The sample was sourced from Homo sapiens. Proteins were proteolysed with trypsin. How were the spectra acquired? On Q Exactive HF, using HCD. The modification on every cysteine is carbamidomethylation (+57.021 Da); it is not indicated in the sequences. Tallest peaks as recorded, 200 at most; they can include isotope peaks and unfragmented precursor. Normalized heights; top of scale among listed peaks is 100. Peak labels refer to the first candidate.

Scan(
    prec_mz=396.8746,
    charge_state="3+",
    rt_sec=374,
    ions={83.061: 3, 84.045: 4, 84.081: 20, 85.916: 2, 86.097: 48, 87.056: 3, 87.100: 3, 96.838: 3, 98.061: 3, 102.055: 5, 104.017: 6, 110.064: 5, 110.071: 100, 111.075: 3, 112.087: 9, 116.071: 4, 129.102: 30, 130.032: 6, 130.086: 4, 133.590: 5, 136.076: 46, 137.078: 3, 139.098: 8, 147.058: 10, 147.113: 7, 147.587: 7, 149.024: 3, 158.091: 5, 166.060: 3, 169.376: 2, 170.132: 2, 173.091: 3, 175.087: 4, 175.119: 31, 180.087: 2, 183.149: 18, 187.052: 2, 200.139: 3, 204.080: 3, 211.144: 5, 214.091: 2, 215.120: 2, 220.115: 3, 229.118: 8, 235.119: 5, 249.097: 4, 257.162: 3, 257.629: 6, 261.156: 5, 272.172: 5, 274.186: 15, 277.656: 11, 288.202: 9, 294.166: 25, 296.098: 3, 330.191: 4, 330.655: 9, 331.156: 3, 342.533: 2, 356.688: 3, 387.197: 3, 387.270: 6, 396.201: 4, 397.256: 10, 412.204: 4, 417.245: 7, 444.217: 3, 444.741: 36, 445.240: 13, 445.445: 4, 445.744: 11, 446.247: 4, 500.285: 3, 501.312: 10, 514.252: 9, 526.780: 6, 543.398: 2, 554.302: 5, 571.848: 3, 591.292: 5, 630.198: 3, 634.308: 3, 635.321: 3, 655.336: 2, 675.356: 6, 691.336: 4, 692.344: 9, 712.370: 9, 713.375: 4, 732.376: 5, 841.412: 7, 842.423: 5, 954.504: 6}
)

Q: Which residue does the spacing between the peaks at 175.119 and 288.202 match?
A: The difference is 113.083, which corresponds to leucine or isoleucine (L/I), residue mass 113.084.

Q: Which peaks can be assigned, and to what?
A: y1+ 175.119, y2+ 288.202, y3+ 417.245, y4+ 554.302, y4++ 277.656, y6+ 712.370, y6++ 356.688, y7+ 841.412, y8+ 954.504, b2+ 235.119, b6+ 635.321, y1-NH3+ 158.091, y7-H2O++ 412.204, b3-H2O+ 330.191, E-H2O immonium 84.045, L/I immonium 86.097, E immonium 102.055, H immonium 110.071, R-NH3 immonium 112.087, L/I immonium iso1 87.100, H immonium iso1 111.075, y6+ iso1 713.375, y7+ iso1 842.423

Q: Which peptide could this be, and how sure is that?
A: HPLEGTHELR (99%)

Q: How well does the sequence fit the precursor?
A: The expected m/z is 396.8755, making the error -2.3 ppm.